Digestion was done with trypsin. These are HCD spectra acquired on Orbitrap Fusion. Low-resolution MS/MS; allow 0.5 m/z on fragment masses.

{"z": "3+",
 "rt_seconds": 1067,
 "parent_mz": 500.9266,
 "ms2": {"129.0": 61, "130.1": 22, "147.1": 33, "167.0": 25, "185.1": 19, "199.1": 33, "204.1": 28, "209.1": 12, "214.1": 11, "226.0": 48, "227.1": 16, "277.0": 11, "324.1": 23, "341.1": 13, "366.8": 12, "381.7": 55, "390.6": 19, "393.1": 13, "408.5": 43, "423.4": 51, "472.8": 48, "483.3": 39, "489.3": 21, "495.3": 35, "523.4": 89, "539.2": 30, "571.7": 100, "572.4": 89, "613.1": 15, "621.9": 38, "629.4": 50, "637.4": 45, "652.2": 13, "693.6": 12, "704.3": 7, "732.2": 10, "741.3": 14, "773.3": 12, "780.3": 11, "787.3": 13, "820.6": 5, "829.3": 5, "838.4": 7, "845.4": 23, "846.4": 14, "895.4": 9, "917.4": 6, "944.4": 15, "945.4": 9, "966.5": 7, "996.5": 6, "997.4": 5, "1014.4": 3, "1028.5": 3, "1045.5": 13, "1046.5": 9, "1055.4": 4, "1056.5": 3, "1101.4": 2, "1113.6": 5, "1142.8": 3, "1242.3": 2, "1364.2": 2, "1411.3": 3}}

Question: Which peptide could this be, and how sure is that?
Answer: ENDPTVLRSPSTGK, 99%

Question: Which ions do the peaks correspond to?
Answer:
- y1-H2O, 129.0
- y1, 147.1
- y2, 204.1
- b2-H2O, 226.0
- b3-H2O, 341.1
- y7(2+), 366.8
- y11(3+), 381.7
- y8(2+), 423.4
- y9(2+), 472.8
- y5, 489.3
- p-H2O(3+), 495.3
- y10(2+), 523.4
- b5-H2O, 539.2
- y11(2+), 571.7
- y12(2+), 629.4
- y7, 732.2
- y8, 845.4
- y8 isotope, 846.4
- y9, 944.4
- y9 isotope, 945.4
- y10-NH3, 1028.5
- y10, 1045.5
- y10 isotope, 1046.5
- y11, 1142.8

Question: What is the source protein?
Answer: acetyl-CoA carboxylase (LOC108715603, A0A1L8HZX3), residues 851 to 864.

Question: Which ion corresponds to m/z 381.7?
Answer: Ion y11(3+) is the peak at m/z 381.7: the last 11 residues (PTVLRSPSTGK), charge 3+.

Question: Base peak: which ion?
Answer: Peak m/z 571.7 -> y11(2+): the last 11 residues (PTVLRSPSTGK), charge 2+.